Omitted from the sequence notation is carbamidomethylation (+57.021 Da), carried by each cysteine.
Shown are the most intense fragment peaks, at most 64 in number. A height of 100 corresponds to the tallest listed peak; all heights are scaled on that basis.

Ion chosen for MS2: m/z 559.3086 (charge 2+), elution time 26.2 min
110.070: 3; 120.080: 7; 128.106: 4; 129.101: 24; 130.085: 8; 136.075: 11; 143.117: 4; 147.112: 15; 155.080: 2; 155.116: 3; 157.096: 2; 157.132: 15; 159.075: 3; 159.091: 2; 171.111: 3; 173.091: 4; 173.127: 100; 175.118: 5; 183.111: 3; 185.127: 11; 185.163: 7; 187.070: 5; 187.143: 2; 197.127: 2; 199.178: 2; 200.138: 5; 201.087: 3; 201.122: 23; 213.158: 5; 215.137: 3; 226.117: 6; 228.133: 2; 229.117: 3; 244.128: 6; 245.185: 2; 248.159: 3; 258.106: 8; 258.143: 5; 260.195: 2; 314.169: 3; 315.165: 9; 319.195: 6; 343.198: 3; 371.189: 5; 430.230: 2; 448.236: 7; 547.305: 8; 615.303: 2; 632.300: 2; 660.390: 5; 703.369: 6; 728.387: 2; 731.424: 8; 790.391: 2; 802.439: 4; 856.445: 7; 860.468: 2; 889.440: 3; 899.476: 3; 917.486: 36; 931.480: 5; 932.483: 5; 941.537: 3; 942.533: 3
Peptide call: TVGEAIVEATK
ID confidence: high, 99%
Modifications: none
Formula: C48H84N12O18
Explained intensity: 72%
Residues whose order the peaks leave open: T1-V2
Assigned peaks:
147.112 → y1
248.159 → y2
319.195 → y3
448.236 → y4
547.305 → y5
660.390 → y6
731.424 → y7
860.468 → y8
917.486 → y9
201.122 → b2
258.143 → b3
129.101 → y1-H2O
130.085 → y1-NH3
430.230 → y4-H2O
899.476 → y9-H2O
183.111 → b2-H2O
173.127 → a2
155.080 → int. AT-H2O
157.096 → int. VG
157.132 → int. AI-CO
159.075 → int. GE-CO
173.091 → int. AT
185.127 → int. AI
185.163 → int. IV-CO
187.070 → int. GE
201.087 → int. EA
213.158 → int. IV
229.117 → int. VE
258.106 → int. GEA
314.169 → int. EAI
371.189 → int. GEAI

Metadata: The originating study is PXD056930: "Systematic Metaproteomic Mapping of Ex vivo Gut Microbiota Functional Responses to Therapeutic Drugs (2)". Sample conditions: organism: human gut metagenome; material: feces (ex vivo cultured gut microbiota). Proteolysis was carried out with trypsin. Fragmentation by HCD; spectra measured on Orbitrap Exploris 480.